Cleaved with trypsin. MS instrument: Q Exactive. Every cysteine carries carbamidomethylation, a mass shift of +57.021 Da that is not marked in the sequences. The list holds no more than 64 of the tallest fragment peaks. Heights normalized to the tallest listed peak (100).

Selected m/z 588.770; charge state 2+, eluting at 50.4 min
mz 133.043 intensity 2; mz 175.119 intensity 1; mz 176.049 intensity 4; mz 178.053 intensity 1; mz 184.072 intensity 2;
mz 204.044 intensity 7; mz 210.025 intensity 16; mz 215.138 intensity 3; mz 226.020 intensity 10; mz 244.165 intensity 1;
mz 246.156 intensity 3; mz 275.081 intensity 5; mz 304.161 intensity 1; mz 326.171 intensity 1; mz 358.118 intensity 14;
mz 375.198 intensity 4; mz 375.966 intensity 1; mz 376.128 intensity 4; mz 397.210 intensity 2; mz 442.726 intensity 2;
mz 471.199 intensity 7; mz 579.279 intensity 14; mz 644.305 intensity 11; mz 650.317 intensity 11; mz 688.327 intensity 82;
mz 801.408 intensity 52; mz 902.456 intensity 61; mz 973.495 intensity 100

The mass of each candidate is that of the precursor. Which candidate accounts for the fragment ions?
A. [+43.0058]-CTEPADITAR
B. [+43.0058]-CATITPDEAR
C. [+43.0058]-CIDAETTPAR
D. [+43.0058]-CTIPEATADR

Candidate B: [+43.0058]-CATITPDEAR. Number of matched b and y ions: 4 for A, 10 for B, 4 for C and 3 for D.

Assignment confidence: strong
Identified fragments: y9+ (973.50) | y6+ (688.33) | y8+ (902.46) | y7+ (801.41) | b3-H2O+ (358.12) | b4-H2O+ (471.20) | b1+ (204.04) | b2+ (275.08) | y3+ (375.20) | b3+ (376.13) | a1+ (176.05) | y2+ (246.16) | int TI (215.14) | y8-H2O++ (442.73) | immonium C(cam) (133.04) | y1+ (175.12)